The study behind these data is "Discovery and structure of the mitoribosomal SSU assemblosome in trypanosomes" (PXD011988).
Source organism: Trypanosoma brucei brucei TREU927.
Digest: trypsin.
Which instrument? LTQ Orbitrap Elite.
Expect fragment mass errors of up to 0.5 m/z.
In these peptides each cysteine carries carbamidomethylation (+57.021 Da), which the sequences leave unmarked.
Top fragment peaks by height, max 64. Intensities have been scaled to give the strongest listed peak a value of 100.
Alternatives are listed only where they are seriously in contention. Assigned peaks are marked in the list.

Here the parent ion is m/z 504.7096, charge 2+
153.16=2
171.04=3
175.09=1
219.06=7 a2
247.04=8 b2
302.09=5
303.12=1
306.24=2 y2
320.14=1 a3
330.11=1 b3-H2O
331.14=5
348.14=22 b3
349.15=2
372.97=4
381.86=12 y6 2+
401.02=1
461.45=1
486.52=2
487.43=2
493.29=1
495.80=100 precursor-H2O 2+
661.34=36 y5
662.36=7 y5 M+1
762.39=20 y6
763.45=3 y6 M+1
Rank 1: DMTPEEMR - secure
Elemental formula: C39H65N11O16S2
Precursor mass error: -0.6 ppm
Intensity explained: 87%
Bond coverage: 3 of 7
From protein: Ribosomal protein L11, putative (30M24.135, Q586R9)
Residues: 300-307
Species: Trypanosoma brucei
Observed mass: 1007.405 Da
Residues whose order the peaks leave open: D1-M2, P4-E6, M7-R8